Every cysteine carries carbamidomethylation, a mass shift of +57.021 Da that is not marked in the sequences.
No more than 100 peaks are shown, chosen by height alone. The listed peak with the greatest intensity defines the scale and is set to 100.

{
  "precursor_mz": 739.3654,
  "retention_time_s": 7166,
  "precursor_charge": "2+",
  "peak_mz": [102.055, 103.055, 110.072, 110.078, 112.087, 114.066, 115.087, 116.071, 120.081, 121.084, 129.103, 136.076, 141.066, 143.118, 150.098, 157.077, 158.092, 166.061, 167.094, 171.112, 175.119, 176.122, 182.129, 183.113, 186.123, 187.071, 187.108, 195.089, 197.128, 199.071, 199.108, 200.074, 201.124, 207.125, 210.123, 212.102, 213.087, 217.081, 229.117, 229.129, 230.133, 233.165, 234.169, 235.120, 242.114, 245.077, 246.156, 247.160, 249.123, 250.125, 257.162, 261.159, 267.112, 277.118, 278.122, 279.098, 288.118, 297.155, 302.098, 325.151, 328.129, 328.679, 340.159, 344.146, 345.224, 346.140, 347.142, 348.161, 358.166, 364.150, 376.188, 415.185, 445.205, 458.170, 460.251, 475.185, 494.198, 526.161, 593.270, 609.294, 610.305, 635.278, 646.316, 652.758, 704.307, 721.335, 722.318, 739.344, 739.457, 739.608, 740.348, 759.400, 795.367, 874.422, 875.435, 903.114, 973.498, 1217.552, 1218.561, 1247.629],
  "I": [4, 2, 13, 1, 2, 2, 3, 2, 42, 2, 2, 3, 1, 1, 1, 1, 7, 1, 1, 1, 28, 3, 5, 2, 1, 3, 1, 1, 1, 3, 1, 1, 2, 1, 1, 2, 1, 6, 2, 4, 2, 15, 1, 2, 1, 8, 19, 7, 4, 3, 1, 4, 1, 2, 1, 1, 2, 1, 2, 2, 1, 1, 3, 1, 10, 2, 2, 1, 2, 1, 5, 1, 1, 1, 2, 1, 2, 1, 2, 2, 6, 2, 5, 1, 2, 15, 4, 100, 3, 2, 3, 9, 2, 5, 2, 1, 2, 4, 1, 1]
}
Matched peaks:
175.12 → y1 +R
345.22 → y3 +AV
460.25 → y4 +D
646.32 → y6 +GE
759.40 → y7 +L
874.42 → y8 +D
973.50 → y9 +V
261.16 → b2 +FL
376.19 → b3 +D
158.09 → y1-NH3
257.16 → y2-NH3
233.17 → a2
143.12 → int(LG-CO)
171.11 → int(LG)
187.07 → int(GE)
201.12 → int(LD-CO)
217.08 → int(DE-CO)
229.12 → int(LD)
245.08 → int(DE)
302.10 → int(GED)
344.15 → int(DEV)
415.19 → int(DLGE)
102.06 → E immonium
112.09 → R-NH3 immonium
120.08 → F immonium
121.08 → F immonium+i
176.12 → y1+i
234.17 → a2+i
Call: FLDEVDLGEDAVR, 0.99
PTMs: none
Chemical formula: C64H100N16O24
Precursor mass error: +4.5 ppm
Explained intensity: 38%
Precursor neutral mass: 1476.716 Da

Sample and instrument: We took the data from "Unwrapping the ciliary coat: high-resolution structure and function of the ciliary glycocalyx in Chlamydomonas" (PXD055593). The sample is from Chlamydomonas reinhardtii. Recorded for this sample: strain: M32; genotype: wild type; material: isolated cilia. The proteins had been digested by trypsin. Instrument = Q Exactive HF; fragmentation = HCD.